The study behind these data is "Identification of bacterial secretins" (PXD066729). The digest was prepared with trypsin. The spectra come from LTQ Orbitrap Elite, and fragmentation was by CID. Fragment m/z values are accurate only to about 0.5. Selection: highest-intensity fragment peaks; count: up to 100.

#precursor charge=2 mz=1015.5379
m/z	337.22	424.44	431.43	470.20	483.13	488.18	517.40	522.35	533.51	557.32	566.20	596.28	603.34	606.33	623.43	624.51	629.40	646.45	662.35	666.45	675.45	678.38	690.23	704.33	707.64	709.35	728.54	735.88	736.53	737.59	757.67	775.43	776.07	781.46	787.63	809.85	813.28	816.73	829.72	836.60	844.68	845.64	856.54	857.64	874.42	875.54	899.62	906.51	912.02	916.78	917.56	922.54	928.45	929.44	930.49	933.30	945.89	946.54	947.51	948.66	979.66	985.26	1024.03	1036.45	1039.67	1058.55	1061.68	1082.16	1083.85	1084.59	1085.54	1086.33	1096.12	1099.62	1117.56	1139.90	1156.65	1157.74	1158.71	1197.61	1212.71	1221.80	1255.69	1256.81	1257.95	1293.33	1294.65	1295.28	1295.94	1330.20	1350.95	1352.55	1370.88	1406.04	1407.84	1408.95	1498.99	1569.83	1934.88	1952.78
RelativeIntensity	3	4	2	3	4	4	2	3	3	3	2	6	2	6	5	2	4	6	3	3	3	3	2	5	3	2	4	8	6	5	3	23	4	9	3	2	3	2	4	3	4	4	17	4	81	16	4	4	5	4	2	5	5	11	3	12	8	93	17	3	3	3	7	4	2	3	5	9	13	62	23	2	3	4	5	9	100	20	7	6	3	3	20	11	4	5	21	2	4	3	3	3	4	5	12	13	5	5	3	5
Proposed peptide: AEFLAGGEVPIPLITNNQF
ID confidence: almost certain, 99%
Modified residues: none
Chemical formula: C94H144N22O28
Calculated monoisotopic mass: 2029.0520 Da
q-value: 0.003
From protein: Protein transporter, outer bacterial membrane secretin (Secretin) family (MXAN_3106, Q1D7R4)
Residues: 314-332
Specificity: one end was not made by the enzyme
Order not fixed by the main ion series: A1-L4, A5-G7, P10-I11, P12-L13, N16-F19
Annotation: y4 522.35, y5-NH3 606.33, y5 623.43, y5 M+1 624.51, b7 646.45, y6 736.53, b8 775.43, b9-H2O 856.54, b9-H2O M+1 857.64, b9 874.42, b9 M+1 875.54, y8-H2O 928.45, y8-NH3 929.44, y8-NH3 M+1 930.49, y8 946.54, y8 M+1 947.51, b11 1084.59, b11 M+1 1085.54, y10 1156.65, y10 M+1 1157.74, y11 1255.69, y11 M+1 1256.81, b13 1294.65, b14 1407.84, y15 1569.83